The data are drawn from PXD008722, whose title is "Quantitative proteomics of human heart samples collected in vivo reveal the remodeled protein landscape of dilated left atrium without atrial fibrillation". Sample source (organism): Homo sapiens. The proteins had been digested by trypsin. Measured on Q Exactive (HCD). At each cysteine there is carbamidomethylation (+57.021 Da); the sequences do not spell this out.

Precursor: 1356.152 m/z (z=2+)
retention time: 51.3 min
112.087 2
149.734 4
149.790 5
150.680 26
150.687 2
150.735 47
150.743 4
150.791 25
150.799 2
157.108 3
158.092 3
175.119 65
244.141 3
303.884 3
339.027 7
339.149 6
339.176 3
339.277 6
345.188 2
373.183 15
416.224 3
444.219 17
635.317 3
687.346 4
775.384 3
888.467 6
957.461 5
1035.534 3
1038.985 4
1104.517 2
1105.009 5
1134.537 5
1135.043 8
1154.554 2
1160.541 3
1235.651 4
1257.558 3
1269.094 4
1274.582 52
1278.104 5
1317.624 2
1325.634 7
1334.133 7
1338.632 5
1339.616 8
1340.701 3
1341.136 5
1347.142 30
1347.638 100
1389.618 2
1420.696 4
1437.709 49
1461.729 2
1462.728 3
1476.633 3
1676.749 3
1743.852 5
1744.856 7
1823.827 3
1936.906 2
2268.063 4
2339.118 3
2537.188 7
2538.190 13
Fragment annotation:
* 112.087 = imm. R-NH3
* 157.108 = y1-H2O
* 158.092 = y1-NH3
* 175.119 = y1
* 244.141 = b2
* 345.188 = a3
* 373.183 = b3
* 416.224 = a4
* 444.219 = b4
* 635.317 = y5
* 775.384 = b7
* 888.467 = b8
* 957.461 = b17++
* 1035.534 = b9
* 1038.985 = b18++
* 1104.517 = b19++
* 1134.537 = y19++
* 1135.043 = y19++ isotope
* 1160.541 = y9
* 1235.651 = b11
* 1257.558 = y10-NH3
* 1269.094 = b22++
* 1274.582 = y10
* 1278.104 = y22++
* 1347.142 = precursor-H2O++
* 1347.638 = precursor-NH3++
* 1389.618 = y11
* 1420.696 = b13-NH3
* 1437.709 = b13
* 1476.633 = y12
* 1676.749 = y14
* 1823.827 = y15
* 1936.906 = y16
* 2268.063 = y19
* 2339.118 = y20
* 2537.188 = b22
* 2538.190 = b22 isotope
Best match: RSEAPPHIFSISDNAYQYMLTDR
Match confidence: 0.99
Elemental formula: C119H179N33O38S
Explained intensity: 68%
Cleavages seen: 15 of 22
Residues the ladder does not order: P5-H7, S10-I11, A15-Q17, L20-D22